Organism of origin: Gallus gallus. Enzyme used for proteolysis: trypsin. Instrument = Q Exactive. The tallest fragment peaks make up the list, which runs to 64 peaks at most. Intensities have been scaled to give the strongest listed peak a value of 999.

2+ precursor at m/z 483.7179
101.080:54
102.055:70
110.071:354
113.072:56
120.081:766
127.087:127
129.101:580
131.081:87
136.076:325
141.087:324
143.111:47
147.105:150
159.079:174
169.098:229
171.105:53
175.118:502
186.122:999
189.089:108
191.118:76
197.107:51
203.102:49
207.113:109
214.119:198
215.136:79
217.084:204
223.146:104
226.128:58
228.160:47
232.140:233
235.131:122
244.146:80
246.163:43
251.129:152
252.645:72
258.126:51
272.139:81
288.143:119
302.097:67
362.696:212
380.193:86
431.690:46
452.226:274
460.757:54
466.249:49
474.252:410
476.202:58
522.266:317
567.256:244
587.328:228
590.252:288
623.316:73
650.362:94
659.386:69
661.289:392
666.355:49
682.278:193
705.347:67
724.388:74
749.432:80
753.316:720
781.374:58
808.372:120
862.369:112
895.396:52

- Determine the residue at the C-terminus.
  R = arginine.

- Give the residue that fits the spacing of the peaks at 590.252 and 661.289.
  Observed 71.037, residue mass 71.037, matched to alanine (A).

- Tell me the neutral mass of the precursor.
  Taking the proton mass 1.00728 off the m/z and then multiplying by 2 gives 965.421 Da.

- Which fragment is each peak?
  {"y1 +R": 175.118, "y2 +G": 232.140, "y4 +ED": 476.202, "y5 +N": 590.252, "y6 +A": 661.289, "y7 +F": 808.372, "y8 +S": 895.396, "b2 +AS": 159.079, "a2": 131.081, "internal EDG": 302.097, "immonium E": 102.055, "immonium F": 120.081}

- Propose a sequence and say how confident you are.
  ASFANEDGR
Estimated confidence: very likely
Could also be: none found

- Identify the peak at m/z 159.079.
  What appears at m/z 159.079 is b2, namely the first 2 residues (AS), charge 1+.

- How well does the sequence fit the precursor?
  Expected m/z 483.7174; deviation +1.0 ppm.

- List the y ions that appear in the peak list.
  y1, y2, y4, y5, y6, y7 and y8.